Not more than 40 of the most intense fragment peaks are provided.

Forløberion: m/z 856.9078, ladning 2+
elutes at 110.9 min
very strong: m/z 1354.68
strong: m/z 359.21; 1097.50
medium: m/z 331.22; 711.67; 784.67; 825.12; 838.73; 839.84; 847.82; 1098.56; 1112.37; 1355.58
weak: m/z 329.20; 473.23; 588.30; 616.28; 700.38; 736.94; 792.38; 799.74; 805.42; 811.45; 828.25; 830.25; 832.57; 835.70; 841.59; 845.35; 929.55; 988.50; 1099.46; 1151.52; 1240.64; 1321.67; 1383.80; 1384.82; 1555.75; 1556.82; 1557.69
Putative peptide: [TMT6plex]-EPC[Carbamidomethyl]PAGFYGLGC[Carbamidomethyl]R - 99%
Elemental formula: C72[13C]4H114N19[15N]O21S2 | Calculated monoisotopic mass: 1711.8013 Da | Bonds covered: 7 of 12 | Precursor neutral mass: 1711.801 Da | Order not shown by the fragments: P2-C3, P4-A5, G9-L10, G11-R13
Peak assignments: y12 at 1354.68 | b1 at 359.21 | y10 at 1097.50 | y12 isotope at 1355.58 | p-H2O 2+ at 847.82 | a1 at 331.22 | b5 at 784.67 | y10 isotope at 1098.56 | y8 at 929.55 | b7 at 988.50 | b3 at 616.28 | b6 at 841.59 | b8 at 1151.52 | b10 at 1321.67 | y11-NH3 at 1240.64 | a3 at 588.30

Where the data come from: Source organism: Homo sapiens. The proteins had been digested by trypsin. Peptides were fragmented with CID and the spectra were recorded on Orbitrap Fusion. Expect fragment mass errors of up to 0.5 m/z.